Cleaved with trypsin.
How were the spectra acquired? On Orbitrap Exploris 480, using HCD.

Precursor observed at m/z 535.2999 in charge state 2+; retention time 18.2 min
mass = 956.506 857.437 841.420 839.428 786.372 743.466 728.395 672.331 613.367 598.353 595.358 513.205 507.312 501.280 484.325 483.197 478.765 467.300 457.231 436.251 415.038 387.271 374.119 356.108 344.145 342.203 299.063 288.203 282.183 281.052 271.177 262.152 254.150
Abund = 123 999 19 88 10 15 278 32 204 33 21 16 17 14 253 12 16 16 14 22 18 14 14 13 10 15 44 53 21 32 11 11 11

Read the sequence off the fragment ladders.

Precursor record: m/z 535.2999 | charge 2+ | neutral mass 1068.585 Da.

Beginning at water plus a proton (19.018), read the y ions from the C-terminus:
y2 288.203: +269.185 = a gap that may be L/I + R (this step gives no order)
y3 387.271: +99.068 = V
y4 484.325: +97.054 = P
y5 613.367: +129.042 = E
y6 728.395: +115.028 = D
y7 857.437: +129.042 = E
y8 956.506: +99.069 = V
Final y -> MH+: 113.09 = L/I

From a start of one proton (1.007), the b ions read from the N-terminal end:
b? 342.203: +341.196 = residues left unassigned
b? 457.231: +115.028 = D

That gives LVEDEPV(269.185 Da); these steps do not settle the rest. L = Leu or Ile.

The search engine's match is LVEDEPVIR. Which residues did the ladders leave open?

IR accounts for the 269.185 gap (calc. 269.185).
Peptide mass: 1068.582 Da (calculated).

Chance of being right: 0.99
Marked peaks:
271.177: y2-NH3
288.203: y2
342.203: b3
344.145: int VED
356.108: int EDE-H2O
374.119: int EDE
387.271: y3
457.231: b4
467.300: y4-NH3
484.325: y4
595.358: y5-H2O
613.367: y5
728.395: y6
839.428: y7-H2O
857.437: y7
956.506: y8